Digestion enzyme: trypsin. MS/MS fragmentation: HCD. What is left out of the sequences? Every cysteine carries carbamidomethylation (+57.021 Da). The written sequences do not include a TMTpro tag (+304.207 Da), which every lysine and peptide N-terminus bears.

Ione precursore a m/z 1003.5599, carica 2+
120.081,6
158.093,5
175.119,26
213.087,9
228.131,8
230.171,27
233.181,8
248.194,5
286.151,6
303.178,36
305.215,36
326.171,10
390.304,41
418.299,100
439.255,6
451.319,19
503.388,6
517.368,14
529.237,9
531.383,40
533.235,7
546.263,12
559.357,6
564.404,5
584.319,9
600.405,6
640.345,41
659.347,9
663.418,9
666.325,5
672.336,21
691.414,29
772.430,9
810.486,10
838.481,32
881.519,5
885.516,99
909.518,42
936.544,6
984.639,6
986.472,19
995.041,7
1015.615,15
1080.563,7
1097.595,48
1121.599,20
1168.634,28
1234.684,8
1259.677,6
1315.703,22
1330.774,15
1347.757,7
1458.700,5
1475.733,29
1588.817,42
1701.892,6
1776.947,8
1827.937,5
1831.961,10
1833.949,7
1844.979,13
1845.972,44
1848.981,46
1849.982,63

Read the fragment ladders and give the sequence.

The neutral mass is 2005.105 Da for the 2+ precursor at m/z 1003.5599.

y-ion ladder, read starting at the C-terminus, from H2O plus a proton (19.018):
y1 175.119: +156.101 = R
y2 303.178: +128.059 = Q
y4 546.263: +243.085 = perhaps D + Q, or E + N, or G + W (order unknown)
y5 659.347: +113.084 = L/I
y6 772.430: +113.083 = L/I
y7 885.516: +113.086 = L/I
y9 1097.595: +212.079 = perhaps D + P (order unknown)
y10 1168.634: +71.039 = A
y11 1315.703: +147.069 = F
y12 1475.733: +160.030 = C(+57.02)
y13 1588.817: +113.084 = L/I
Delta (MH+ - last y): 417.30 = L/I with the terminal +304.21

b fragments, read from the N-terminus, starting with one proton (1.007):
b1 418.299: +417.292 = L/I with the terminal +304.21
b2 531.383: +113.084 = L/I
b3 691.414: +160.031 = C(+57.02)
b4 838.481: +147.067 = F
b5 909.518: +71.037 = A
b7 1121.599: +212.081 = perhaps D + P (order unknown)
b8 1234.684: +113.085 = L/I
b9 1347.757: +113.073 = L/I

Combined: LLCFA[212.081 Da]LLL[243.085 Da]QR. These steps give only the mass of each gap. Mass does not tell L from I, so L stands for either.

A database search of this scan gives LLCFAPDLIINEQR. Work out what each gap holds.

The gap of 212.081 is PD, calculated 212.080.
The gap of 243.085 is NE, calculated 243.086.
The peptide's calculated mass is 2005.099 Da.

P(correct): 99%
Peak assignments:
| m/z | ion |
|---|---|
| 175.12 | y1 +R |
| 303.18 | y2 +Q |
| 546.26 | y4 +NE |
| 659.35 | y5 +I |
| 772.43 | y6 +I |
| 885.52 | y7 +L |
| 1097.60 | y9 +PD |
| 1168.63 | y10 +A |
| 1315.70 | y11 +F |
| 1475.73 | y12 +C |
| 1588.82 | y13 +L |
| 418.30 | b1 +L |
| 531.38 | b2 +L |
| 691.41 | b3 +C |
| 838.48 | b4 +F |
| 909.52 | b5 +A |
| 1121.60 | b7 +PD |
| 1234.68 | b8 +L |
| 1347.76 | b9 +I |
| 158.09 | y1-NH3 |
| 286.15 | y2-NH3 |
| 529.24 | y4-NH3 |
| 1080.56 | y9-NH3 |
| 1458.70 | y12-NH3 |
| 390.30 | a1 |
| 503.39 | a2 |
| 663.42 | a3 |
| 810.49 | a4 |
| 881.52 | a5 |
| 995.04 | parent-NH3^2+ |
| 213.09 | PD internal |
| 326.17 | PDL internal |
| 439.26 | PDLI internal |
| 120.08 | Imm-F |
| 305.22 | tag ion |